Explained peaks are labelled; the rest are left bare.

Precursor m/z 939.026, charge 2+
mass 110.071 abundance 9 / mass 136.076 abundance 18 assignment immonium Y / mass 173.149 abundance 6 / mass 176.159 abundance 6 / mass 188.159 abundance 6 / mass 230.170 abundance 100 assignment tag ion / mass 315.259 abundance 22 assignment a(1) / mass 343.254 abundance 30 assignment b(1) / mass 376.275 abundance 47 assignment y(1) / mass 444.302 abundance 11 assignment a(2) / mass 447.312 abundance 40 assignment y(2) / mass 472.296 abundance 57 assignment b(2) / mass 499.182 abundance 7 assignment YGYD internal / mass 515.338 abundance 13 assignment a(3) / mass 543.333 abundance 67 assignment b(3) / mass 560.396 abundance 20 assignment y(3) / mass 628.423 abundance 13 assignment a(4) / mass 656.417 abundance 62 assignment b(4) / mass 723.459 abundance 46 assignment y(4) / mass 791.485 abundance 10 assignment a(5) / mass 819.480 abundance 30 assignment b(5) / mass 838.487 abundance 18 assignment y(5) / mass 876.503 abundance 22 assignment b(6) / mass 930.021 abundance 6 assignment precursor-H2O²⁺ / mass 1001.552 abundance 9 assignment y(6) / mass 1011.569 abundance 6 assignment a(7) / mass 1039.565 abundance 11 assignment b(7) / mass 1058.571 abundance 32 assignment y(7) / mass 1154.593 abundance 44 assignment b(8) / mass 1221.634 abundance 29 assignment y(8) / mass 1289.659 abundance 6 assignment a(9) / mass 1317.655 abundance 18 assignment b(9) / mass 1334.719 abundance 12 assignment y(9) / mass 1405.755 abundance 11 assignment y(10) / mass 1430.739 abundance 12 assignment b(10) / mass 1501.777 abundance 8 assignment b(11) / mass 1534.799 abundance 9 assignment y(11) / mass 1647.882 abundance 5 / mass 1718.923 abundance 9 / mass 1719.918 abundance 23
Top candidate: [+229.1629]-LEALYGYDYLAK[+229.1629], probability 99%
Mods: a TMT 6/10/11-plex tag on the N-terminus and a TMT 6/10/11-plex tag on K12 | Formula: C84[13C]8H139N15[15N]2O24 | Bonds covered: 11 of 11 | From protein: Serine hydrolase BPHL (Bphl, Q8R164) | Location: 193-204 | Taxon: Mus musculus | Precursor neutral mass: 1876.037 Da | Termini: one end was not made by the enzyme | Residues the ladder does not order: none

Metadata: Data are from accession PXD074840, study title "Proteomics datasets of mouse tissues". The origin of the sample is Mus musculus. Conditions of this sample: strain: C57BL/6N; sex: male and female mixed in TMT set. The peptides result from digestion with trypsin. The instrument was Orbitrap Exploris 240, and the fragmentation method was HCD.